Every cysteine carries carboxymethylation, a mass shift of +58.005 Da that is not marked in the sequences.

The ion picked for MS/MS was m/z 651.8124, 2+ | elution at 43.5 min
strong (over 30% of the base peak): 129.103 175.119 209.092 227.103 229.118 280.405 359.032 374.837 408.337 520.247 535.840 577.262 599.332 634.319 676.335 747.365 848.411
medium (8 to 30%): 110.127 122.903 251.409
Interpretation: EPVETAVDNNSK
Estimated probability: 0.90
Molecular formula: C53H87N15O23
Calculated monoisotopic mass: 1301.6099 Da
Matched intensity: 56%
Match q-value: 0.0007
Observed mass: 1301.610 Da
Ion assignments: 747.365 y7; 848.411 y8; 676.335 y6; 577.262 y5; 229.118 VE internal; 209.092 b2-18; 227.103 b2; 129.103 y1-18

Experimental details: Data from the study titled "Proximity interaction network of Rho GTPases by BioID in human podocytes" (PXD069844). Species of origin: Homo sapiens. Experimental condition: material: immortalized podocytes, streptavidin pulldown; treatment: BioID bait Rac1; genotype: nucleotide-free mutant. Digestion of the proteins employed trypsin. Instrument of acquisition: Orbitrap Fusion.